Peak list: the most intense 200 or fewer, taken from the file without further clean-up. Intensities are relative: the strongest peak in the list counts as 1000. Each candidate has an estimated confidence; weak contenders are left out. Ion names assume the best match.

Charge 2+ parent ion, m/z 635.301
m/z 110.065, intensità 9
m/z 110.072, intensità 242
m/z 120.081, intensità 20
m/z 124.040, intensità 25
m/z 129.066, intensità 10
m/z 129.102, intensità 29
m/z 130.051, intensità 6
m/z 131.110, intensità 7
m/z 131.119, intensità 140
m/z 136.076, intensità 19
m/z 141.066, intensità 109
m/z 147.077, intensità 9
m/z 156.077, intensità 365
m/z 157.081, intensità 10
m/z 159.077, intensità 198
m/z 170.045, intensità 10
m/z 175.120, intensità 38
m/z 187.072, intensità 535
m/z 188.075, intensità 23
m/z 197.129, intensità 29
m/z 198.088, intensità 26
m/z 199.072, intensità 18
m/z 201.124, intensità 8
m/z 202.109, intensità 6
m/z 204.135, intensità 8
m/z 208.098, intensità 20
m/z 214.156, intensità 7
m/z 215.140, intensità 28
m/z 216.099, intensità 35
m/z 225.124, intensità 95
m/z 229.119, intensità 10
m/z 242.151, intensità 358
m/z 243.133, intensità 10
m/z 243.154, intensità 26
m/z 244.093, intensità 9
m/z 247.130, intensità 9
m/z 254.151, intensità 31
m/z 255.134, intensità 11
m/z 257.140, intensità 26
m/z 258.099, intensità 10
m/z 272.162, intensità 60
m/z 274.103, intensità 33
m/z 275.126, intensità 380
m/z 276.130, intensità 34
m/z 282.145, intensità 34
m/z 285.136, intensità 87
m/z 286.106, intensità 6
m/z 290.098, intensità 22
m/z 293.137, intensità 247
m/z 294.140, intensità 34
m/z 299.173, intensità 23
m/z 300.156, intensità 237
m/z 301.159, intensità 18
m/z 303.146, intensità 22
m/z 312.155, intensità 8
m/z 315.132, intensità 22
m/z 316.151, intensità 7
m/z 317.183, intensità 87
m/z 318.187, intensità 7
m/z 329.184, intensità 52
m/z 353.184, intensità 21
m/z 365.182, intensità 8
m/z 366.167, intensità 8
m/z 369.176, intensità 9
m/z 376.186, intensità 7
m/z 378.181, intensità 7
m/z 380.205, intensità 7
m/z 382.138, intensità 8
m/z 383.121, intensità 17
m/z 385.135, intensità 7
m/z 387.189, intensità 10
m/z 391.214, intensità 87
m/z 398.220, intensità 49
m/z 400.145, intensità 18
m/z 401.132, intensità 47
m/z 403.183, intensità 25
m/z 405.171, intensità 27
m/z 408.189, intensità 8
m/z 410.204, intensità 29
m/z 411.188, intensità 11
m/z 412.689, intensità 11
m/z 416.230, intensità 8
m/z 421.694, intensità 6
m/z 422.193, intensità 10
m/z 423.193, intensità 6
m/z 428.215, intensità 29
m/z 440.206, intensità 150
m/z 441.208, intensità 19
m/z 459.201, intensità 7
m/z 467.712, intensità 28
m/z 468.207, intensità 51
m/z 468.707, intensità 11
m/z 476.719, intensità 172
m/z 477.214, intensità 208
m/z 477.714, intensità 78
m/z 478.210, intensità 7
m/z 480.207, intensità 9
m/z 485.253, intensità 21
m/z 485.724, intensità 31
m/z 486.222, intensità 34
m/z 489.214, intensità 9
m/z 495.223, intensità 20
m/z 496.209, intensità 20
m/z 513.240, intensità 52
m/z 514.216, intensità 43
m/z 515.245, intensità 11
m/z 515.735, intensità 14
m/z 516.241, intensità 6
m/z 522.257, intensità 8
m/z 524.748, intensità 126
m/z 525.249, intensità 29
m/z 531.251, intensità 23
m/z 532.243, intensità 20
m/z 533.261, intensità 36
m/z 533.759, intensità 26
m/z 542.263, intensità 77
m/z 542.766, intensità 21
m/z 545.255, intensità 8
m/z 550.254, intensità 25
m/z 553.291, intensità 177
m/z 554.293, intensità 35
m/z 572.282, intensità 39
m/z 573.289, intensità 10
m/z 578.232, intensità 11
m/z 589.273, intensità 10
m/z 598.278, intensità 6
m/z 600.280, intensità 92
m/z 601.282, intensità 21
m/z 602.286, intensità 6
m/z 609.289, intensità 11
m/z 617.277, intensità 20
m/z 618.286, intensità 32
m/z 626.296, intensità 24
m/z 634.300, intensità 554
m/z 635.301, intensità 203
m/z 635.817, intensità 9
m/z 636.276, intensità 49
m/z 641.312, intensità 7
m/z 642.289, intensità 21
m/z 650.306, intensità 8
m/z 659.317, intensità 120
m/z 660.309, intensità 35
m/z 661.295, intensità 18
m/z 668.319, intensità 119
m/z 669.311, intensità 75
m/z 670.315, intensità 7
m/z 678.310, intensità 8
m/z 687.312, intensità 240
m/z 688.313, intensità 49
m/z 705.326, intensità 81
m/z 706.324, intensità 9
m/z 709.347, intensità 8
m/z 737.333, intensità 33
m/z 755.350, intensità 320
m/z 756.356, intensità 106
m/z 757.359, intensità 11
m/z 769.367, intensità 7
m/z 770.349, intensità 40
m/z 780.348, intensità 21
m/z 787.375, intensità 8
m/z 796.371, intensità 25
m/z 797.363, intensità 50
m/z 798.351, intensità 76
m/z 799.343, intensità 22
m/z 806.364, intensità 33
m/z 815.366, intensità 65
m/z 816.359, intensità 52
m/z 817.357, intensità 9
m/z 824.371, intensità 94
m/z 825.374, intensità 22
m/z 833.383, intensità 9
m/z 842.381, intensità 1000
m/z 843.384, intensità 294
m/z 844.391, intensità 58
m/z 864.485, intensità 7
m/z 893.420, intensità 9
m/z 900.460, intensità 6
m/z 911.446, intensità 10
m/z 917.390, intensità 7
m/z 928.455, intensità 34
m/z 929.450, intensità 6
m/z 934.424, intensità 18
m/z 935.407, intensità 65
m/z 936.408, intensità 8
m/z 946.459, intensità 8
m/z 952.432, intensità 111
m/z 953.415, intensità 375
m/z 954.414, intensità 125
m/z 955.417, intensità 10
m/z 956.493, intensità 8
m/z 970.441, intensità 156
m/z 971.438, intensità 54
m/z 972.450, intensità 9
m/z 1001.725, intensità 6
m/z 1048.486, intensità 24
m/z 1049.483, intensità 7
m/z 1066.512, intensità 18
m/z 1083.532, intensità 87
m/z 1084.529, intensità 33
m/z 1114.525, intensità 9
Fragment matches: 156.077 y1 +H, 293.137 y2 +H, 440.206 y3 +F, 553.291 y4 +L, 668.319 y5 +D, 755.350 y6 +S, 378.181 y6++, 842.381 y7 +S, 421.694 y7++, 970.441 y8 +Q, 485.724 y8++, 1083.532 y9 +L, 542.263 y9++, 187.072 b2 +GE, 300.156 b3 +L, 428.215 b4 +Q, 515.245 b5 +S, 1114.525 b10, 275.126 y2-H2O, 422.193 y3-H2O, 650.306 y5-H2O, 737.333 y6-H2O, 369.176 y6-H2O++, 824.371 y7-H2O, 412.689 y7-H2O++, 952.432 y8-H2O, 953.415 y8-NH3, 476.719 y8-H2O++, 477.214 y8-NH3++, 533.261 y9-H2O++, 598.278 y10-NH3++, 282.145 b3-H2O, 410.204 b4-H2O, 411.188 b4-NH3, 159.077 a2, 272.162 a3, 626.296 p-H2O++, 635.301 p++, 198.088 internal-QS-H2O, 201.124 internal-DL-CO, 214.156 internal-LQ-CO, 215.140 internal-EL-CO, 216.099 internal-QS, 225.124 internal-EL-H2O, 229.119 internal-DL, 242.151 internal-LQ, 243.133 internal-EL, 257.140 internal-FH-CO, 285.136 internal-FH, 290.098 internal-SSD, 316.151 internal-SDL, 329.184 internal-LQS, 376.186 internal-DLF, 398.220 internal-LFH, 403.183 internal-SSDL, 110.072 imm(H), 120.081 imm(F), 157.081 y1 isotope, 188.075 b2 isotope, 243.154 internal-LQ isotope, 276.130 y2-H2O isotope, 294.140 y2 isotope, 301.159 b3 isotope, 423.193 y3-H2O isotope, 441.208 y3 isotope, 477.714 y8-NH3++ isotope, 486.222 y8++ isotope, 533.759 y9-H2O++ isotope, 542.766 y9++ isotope, 554.293 y4 isotope, 756.356 y6 isotope, 757.359 y6 2nd isotope, 825.374 y7-H2O isotope, 843.384 y7 isotope, 844.391 y7 2nd isotope, 954.414 y8-NH3 isotope, 955.417 y8-NH3 2nd isotope, 971.438 y8 isotope, 1084.529 y9 isotope
Top candidate: GELQSSDLFHH
How sure: 0.99
Modifications: none
Backbone bonds with an ion: 9 of 10
Protein match: Procollagen-lysine,2-oxoglutarate 5-dioxygenase 1 (PLOD1, Q02809)
Taxon: Homo sapiens
Precursor neutral mass: 1268.587 Da
Order not fixed by the main ion series: G1-E2

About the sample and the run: The sample was sourced from Homo sapiens. Dissociation method: HCD.